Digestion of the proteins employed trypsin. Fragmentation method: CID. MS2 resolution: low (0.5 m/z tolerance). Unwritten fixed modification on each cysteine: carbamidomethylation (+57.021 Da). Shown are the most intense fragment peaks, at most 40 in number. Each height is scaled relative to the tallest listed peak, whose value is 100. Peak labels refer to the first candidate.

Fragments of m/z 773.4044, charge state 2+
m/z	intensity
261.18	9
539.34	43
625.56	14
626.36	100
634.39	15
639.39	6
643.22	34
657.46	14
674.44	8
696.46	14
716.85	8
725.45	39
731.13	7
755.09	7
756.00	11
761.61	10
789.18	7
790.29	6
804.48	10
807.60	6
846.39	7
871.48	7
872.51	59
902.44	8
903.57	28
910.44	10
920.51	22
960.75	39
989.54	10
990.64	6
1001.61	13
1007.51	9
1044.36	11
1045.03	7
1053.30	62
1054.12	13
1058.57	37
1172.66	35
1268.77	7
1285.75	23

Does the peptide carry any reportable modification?
The answer is yes: a heavy SILAC label on K14.

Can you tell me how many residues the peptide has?
14 amino acid residues.

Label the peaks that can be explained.
539.34 [y5]; 626.36 [y6]; 725.45 [y7]; 872.51 [y8]; 1001.61 [y9]; 1058.57 [y10]; 1172.66 [y11]; 1285.75 [y12]; 643.22 [y12++]; 716.85 [y13++]; 261.18 [b2]; 674.44 [b6]; 920.51 [b8]; 1007.51 [b9]; 1268.77 [y12-NH3]; 634.39 [y12-H2O++]; 657.46 [b6-NH3]; 804.48 [b7-NH3]; 902.44 [b8-H2O]; 903.57 [b8-NH3]; 989.54 [b9-H2O]

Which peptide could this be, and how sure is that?
IFLNGEFVSPSEAK(+8.01), 99%